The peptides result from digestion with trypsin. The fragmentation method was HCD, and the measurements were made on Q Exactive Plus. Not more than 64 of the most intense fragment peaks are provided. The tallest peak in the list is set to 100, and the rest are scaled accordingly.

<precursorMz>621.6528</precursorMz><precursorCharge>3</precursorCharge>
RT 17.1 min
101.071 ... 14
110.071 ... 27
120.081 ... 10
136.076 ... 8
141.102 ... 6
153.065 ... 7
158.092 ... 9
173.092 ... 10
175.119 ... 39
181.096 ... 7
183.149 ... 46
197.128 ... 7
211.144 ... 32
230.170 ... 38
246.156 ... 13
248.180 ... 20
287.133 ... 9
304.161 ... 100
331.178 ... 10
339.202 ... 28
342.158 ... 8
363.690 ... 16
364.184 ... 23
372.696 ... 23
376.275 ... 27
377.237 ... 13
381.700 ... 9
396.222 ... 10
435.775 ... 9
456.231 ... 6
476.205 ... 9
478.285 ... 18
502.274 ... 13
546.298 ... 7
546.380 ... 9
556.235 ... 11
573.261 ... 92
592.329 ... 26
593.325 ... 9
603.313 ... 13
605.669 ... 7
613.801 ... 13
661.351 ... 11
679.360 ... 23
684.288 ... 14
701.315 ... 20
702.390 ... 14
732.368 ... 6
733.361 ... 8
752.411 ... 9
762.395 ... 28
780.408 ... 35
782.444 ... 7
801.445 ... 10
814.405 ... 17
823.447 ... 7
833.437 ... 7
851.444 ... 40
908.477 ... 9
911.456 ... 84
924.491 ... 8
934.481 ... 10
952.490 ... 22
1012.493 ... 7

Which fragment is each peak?
y1 175.119, y2 304.161, y4 476.205, y5 573.261, y5^2 287.133, y6 701.315, y7 814.405, y8 911.456, y8^2 456.231, y9 1012.493, b1 377.237, b2 478.285, b3 592.329, b4 679.360, b5 780.408, b6 851.444, b7 952.490, y1-NH3 158.092, y5-NH3 556.235, y6-NH3 684.288, y6-H2O^2 342.158, b4-H2O 661.351, b5-H2O 762.395, b6-H2O 833.437, b7-H2O 934.481, a5 752.411, a6 823.447, a7 924.491, int. TA 173.092, int. PL-CO 183.149, int. PL 211.144, int. PLQ 339.202, int. LQPG 396.222, imm(Q) 101.071, imm(F) 120.081, cleaved tag 230.170

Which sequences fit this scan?
[+229.1629]-FTNSTATPLQPGDER - high, 99%

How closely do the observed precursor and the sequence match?
The m/z calculates to 621.6530, so the error is -0.4 ppm.

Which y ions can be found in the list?
y1, y2, y4, y5, y6, y7, y8 and y9.

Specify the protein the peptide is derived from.
histidine kinase (D0Y83_04215, A0A5P6N9D0), residues 95 to 109.